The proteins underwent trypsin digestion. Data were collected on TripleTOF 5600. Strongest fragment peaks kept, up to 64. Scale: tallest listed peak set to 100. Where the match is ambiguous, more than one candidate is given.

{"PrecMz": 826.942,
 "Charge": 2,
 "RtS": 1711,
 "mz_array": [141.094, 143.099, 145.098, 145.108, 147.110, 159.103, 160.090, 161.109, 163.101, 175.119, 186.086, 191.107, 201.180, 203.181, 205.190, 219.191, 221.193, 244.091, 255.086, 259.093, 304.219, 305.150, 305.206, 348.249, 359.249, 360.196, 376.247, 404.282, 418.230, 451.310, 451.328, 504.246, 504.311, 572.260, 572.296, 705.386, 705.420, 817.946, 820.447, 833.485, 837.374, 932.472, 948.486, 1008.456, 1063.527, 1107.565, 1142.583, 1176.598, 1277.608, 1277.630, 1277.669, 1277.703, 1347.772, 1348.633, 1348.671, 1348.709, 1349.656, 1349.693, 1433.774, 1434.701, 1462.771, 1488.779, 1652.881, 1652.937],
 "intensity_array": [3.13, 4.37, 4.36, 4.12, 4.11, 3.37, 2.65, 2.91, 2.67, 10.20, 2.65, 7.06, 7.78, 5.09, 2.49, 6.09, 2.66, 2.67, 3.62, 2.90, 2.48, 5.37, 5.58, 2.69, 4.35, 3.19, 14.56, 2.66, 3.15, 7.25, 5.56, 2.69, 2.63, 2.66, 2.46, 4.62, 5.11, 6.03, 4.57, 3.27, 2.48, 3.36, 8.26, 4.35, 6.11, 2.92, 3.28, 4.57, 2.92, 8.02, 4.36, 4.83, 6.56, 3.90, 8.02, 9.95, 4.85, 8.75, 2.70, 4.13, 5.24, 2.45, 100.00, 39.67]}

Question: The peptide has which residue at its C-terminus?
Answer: Arginine, written R.

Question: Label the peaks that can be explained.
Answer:
y1 +R 175.12
y7 820.45
y8 +Q 948.49
y9 +D 1063.53
y10 +I 1176.60
y11 +T 1277.63
b1 +(itraq8)-A 376.25
b4 +TID 705.42
b10-NH3 1348.67
a1 348.25
precursor-H2O 2+ 817.95
precursor 1652.88

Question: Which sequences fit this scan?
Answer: (itraq8)-ATIDQFANEALR
Confidence in the match: confident, 99%